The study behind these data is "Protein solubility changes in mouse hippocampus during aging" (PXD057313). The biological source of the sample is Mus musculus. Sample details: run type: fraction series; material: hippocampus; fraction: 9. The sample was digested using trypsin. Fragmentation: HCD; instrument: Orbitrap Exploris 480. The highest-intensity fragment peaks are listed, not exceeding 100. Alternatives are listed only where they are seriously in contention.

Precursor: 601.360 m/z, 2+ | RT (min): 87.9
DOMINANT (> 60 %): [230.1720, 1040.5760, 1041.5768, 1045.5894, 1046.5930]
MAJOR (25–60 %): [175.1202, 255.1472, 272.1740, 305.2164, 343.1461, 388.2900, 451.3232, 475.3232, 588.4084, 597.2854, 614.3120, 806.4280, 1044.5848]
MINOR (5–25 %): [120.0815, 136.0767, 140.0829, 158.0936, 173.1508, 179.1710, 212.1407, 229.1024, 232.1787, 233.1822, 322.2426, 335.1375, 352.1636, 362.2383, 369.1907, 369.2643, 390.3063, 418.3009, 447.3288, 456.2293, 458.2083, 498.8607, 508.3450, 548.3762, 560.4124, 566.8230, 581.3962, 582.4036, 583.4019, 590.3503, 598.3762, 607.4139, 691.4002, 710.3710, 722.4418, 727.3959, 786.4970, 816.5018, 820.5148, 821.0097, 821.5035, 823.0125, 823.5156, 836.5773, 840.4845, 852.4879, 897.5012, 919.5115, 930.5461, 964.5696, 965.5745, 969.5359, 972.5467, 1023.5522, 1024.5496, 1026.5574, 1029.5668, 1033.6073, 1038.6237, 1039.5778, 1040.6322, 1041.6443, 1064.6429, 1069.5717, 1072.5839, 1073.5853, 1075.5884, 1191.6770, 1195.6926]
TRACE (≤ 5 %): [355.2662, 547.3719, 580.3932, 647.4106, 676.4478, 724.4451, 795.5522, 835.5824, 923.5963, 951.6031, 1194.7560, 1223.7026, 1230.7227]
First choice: (+304.21)-GILPMNPR
Posterior probability: 98%
Modifications: a TMTpro tag on the N-terminus
Elemental formula: C47[13C]7H93N13[15N]2O13S
Calculated monoisotopic mass: 1200.6974 Da
Protein match: CCR4-NOT transcription complex subunit 2 (Cnot2, Q8C5L3)
Order not fixed by the main ion series: P4-M5
Assigned peaks: 175.1202 (y1), 272.1740 (y2), 614.3120 (y5), 727.3959 (y6), 840.4845 (y7), 362.2383 (b1), 475.3232 (b2), 588.4084 (b3), 816.5018 (b5), 930.5461 (b6), 158.0936 (y1-NH3), 255.1472 (y2-NH3), 369.1907 (y3-NH3), 597.2854 (y5-NH3), 710.3710 (y6-NH3), 447.3288 (a2), 560.4124 (a3), 343.1461 (internal PMN), 456.2293 (internal LPMN), 305.2164 (cleaved tag)